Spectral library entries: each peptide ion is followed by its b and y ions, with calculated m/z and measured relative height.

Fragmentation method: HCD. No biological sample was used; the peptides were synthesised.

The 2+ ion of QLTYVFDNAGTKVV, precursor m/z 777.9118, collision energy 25
118.086 | 4 "y1"; 217.155 | 16 "y2"; 242.150 | 72 "b2"
343.198 | 29 "b3"; 345.250 | 15 "y3"; 446.297 | 5 "y4"
503.319 | 16 "y5"; 506.261 | 8 "b4"; 574.356 | 10 "y6"
605.329 | 14 "b5"; 606.817 | 2 "y11(2+)"; 657.340 | 2 "y12(2+)"
669.838 | 6 "b12(2+)"; 688.399 | 16 "y7"; 719.372 | 19 "b13(2+)"
752.398 | 4 "b6"; 803.426 | 27 "y8"; 867.425 | 2 "b7"
950.494 | 100 "y9"; 1049.563 | 44 "y10"; 1052.505 | 2 "b9"
1109.526 | 2 "b10"; 1210.574 | 3 "b11"; 1212.626 | 30 "y11"
1313.674 | 51 "y12"; 1426.758 | 3 "y13"

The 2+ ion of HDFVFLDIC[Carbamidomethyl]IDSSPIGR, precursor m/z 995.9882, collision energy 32
175.119 | 11 "y1"; 253.093 | 100 "b2"; 400.162 | 62 "b3"
442.277 | 15 "y4"; 499.230 | 58 "b4"; 529.309 | 3 "y5"
616.341 | 56 "y6"; 646.298 | 23 "b5"; 731.368 | 18 "y7"
759.382 | 11 "b6"; 844.452 | 14 "y8"; 874.409 | 22 "b7"
987.493 | 13 "b8"; 1004.483 | 40 "y9"; 1117.567 | 54 "y10"
1232.594 | 62 "y11"; 1345.678 | 51 "y12"; 1375.635 | 5 "b11"
1492.746 | 85 "y13"; 1591.815 | 30 "y14"; 1738.883 | 28 "y15"
1853.910 | 15 "y16"

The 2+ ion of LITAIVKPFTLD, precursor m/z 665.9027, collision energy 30
134.045 | 8 "y1"; 227.175 | 98 "b2"; 247.129 | 27 "y2"
328.223 | 37 "b3"; 348.177 | 7 "y3"; 399.260 | 49 "b4"
466.776 | 6 "y8(2+)"; 495.245 | 3 "y4"; 512.344 | 17 "b5"
592.298 | 100 "y5"; 611.413 | 8 "b6"; 720.393 | 62 "y6"
819.461 | 84 "y7"; 932.545 | 48 "y8"; 983.629 | 3 "b9"
1003.582 | 32 "y9"; 1084.677 | 12 "b10"; 1104.630 | 90 "y10"

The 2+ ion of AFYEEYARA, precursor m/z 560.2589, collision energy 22
219.113 | 45 "b2"; 246.156 | 6 "y2"; 317.193 | 8 "y3"
382.176 | 17 "b3"; 451.206 | 67 "y7(2+)"; 480.257 | 20 "y4"
511.219 | 7 "b4"; 515.735 | 30 "b8(2+)"; 524.740 | 12 "y8(2+)"
609.299 | 34 "y5"; 640.261 | 7 "b5"; 738.342 | 51 "y6"
803.325 | 3 "b6"; 874.362 | 4 "b7"; 901.405 | 100 "y7"

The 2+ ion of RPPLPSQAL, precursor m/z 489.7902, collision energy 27
132.102 | 40 "y1"; 203.139 | 47 "y2"; 254.161 | 7 "b2"
281.179 | 9 "b5(2+)"; 324.695 | 6 "b6(2+)"; 331.198 | 4 "y3"
388.724 | 26 "b7(2+)"; 418.230 | 1 "y4"; 424.243 | 82 "b8(2+)"
464.298 | 99 "b4"; 515.282 | 21 "y5"; 561.351 | 3 "b5"
648.383 | 23 "b6"; 776.441 | 100 "b7"; 847.478 | 55 "b8"

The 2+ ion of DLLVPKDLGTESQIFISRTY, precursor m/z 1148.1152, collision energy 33
182.081 | 2 "y1"; 229.118 | 80 "b2"; 342.202 | 100 "b3"
439.230 | 2 "y3"; 441.271 | 8 "b4"; 526.262 | 13 "y4"
639.346 | 6 "y5"; 781.445 | 2 "b7"; 786.414 | 10 "y6"
879.457 | 6 "y15(2+)"; 899.499 | 4 "y7"; 927.983 | 61 "y16(2+)"
929.004 | 22 "b17(2+)"; 977.518 | 8 "y17(2+)"; 1027.557 | 2 "y8"
1090.602 | 2 "y19(2+)"; 1114.589 | 7 "y9"; 1243.632 | 4 "y10"
1344.679 | 4 "y11"; 1401.701 | 7 "y12"; 1514.785 | 4 "y13"
1629.812 | 3 "y14"

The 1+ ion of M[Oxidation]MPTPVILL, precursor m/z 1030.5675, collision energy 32
245.186 | 7 "y2"; 279.083 | 81 "b2"; 358.270 | 19 "y3"
376.136 | 22 "b3"; 477.184 | 61 "b4"; 554.391 | 100 "y5"
574.236 | 6 "b5"; 673.305 | 44 "b6"; 752.492 | 38 "y7"
786.389 | 39 "b7"; 883.532 | 3 "y8"; 899.473 | 13 "b8"

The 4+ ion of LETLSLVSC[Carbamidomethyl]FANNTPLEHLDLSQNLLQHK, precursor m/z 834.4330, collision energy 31
147.113 | 2 "y1"; 243.134 | 56 "b2"; 284.172 | 22 "y2"
344.182 | 33 "b3"; 412.230 | 10 "y3"; 457.266 | 2 "b4"
484.270 | 2 "y8(2+)"; 525.314 | 9 "y4"; 544.298 | 8 "b5"
595.660 | 3 "y15(3+)"; 638.398 | 3 "y5"; 657.382 | 8 "b6"
705.371 | 6 "y18(3+)"; 723.397 | 12 "y12(2+)"; 752.441 | 10 "y6"
756.450 | 5 "b7"; 787.918 | 7 "y13(2+)"; 831.417 | 5 "y21(3+)"
844.460 | 4 "y14(2+)"; 860.427 | 4 "y22(3+)"; 880.500 | 5 "y7"
892.986 | 100 "y15(2+)"; 943.510 | 27 "y16(2+)"; 967.532 | 14 "y8"
1000.532 | 27 "y17(2+)"; 1057.553 | 43 "y18(2+)"; 1080.616 | 11 "y9"
1093.072 | 51 "y19(2+)"; 1166.606 | 33 "y20(2+)"; 1195.643 | 13 "y10"
1246.621 | 12 "y21(2+)"; 1290.137 | 40 "y22(2+)"; 1308.727 | 11 "y11"
1339.671 | 9 "y23(2+)"; 1445.786 | 9 "y12"; 1784.965 | 3 "y15"

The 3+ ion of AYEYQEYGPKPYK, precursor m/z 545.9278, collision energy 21
147.113 | 1 "y1"; 235.108 | 28 "b2"; 345.203 | 1 "y6(2+)"
364.150 | 7 "b3"; 407.229 | 1 "y3"; 426.734 | 2 "y7(2+)"
491.256 | 3 "y8(2+)"; 555.285 | 8 "y9(2+)"; 636.817 | 38 "y10(2+)"
701.338 | 100 "y11(2+)"; 782.870 | 7 "y12(2+)"

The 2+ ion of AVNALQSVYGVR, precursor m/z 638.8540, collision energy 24
171.113 | 19 "b2"; 175.119 | 13 "y1"; 274.187 | 3 "y2"
285.156 | 33 "b3"; 331.209 | 19 "y3"; 356.193 | 51 "b4"
461.261 | 5 "y8(2+)"; 469.277 | 23 "b5"; 494.272 | 29 "y4"
553.801 | 21 "y10(2+)"; 593.341 | 14 "y5"; 597.336 | 8 "b6"
603.336 | 3 "y11(2+)"; 680.373 | 61 "y6"; 684.367 | 3 "b7"
783.436 | 2 "b8"; 808.431 | 100 "y7"; 921.515 | 54 "y8"
946.499 | 2 "b9"; 992.552 | 23 "y9"; 1003.521 | 1 "b10"
1102.589 | 2 "b11"; 1106.595 | 29 "y10"

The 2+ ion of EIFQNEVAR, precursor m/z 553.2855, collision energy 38
175.119 | 42 "y1"; 243.134 | 22 "b2"; 246.156 | 31 "y2"
345.224 | 35 "y3"; 358.688 | 1 "y6(2+)"; 432.222 | 1 "y7(2+)"
474.267 | 28 "y4"; 588.310 | 100 "y5"; 716.369 | 58 "y6"
863.437 | 88 "y7"; 976.521 | 2 "y8"

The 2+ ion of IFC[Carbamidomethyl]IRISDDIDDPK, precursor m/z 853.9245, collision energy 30
147.113 | 7 "y1"; 244.166 | 100 "y2"; 359.193 | 5 "y3"
587.304 | 4 "y5"; 702.330 | 3 "y6"; 797.383 | 1 "y13(2+)"
1005.519 | 8 "b8"; 1120.546 | 8 "b9"; 1233.630 | 1 "b10"
1348.657 | 8 "b11"; 1463.683 | 52 "b12"

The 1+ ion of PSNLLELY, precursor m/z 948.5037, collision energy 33
182.081 | 2 "y1"; 185.092 | 5 "b2"; 295.165 | 3 "y2"
299.135 | 79 "b3"; 412.219 | 100 "b4"; 525.303 | 31 "b5"
654.346 | 42 "b6"; 767.430 | 12 "b7"